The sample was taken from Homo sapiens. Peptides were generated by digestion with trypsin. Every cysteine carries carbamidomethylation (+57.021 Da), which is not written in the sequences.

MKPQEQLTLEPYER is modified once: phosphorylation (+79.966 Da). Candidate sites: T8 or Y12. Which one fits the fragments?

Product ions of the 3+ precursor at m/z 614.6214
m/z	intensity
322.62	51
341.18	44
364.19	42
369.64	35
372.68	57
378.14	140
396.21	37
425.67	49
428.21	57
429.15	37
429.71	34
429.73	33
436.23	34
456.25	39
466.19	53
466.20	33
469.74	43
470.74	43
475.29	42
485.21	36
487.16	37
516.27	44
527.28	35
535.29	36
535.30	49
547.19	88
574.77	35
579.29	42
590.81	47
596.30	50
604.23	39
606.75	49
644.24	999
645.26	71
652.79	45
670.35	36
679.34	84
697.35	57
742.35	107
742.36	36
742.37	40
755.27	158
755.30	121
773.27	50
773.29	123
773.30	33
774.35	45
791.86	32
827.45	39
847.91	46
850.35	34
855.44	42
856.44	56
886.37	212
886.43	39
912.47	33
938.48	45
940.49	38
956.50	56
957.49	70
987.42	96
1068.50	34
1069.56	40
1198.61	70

The peptide is MKPQEQLTLEPY[+79.9663]ER, with the modification on Y12. y4 at 644.24, y5 at 773.29 and y6 at 886.37 will fit Y12 but will not fit T8.

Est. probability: 99%
Marked peaks: 322.62 [y4 2+]; 378.14 [y5-H2O 2+]; 469.74 [b8-H2O 2+]; 485.21 [y7-H2O 2+]; 535.29 [b9 2+]; 547.19 [y3]; 590.81 [b10-H2O 2+]; 596.30 [int PQEQL]; 644.24 [y4]; 697.35 [int PQEQLT]; 742.36 [b6]; 755.27 [y5-H2O]; 773.29 [y5]; 791.86 [y12 2+]; 855.44 [b7]; 886.37 [y6]; 938.48 [b8-H2O]; 956.50 [b8]; 987.42 [y7]; 1069.56 [b9]; 1198.61 [b10]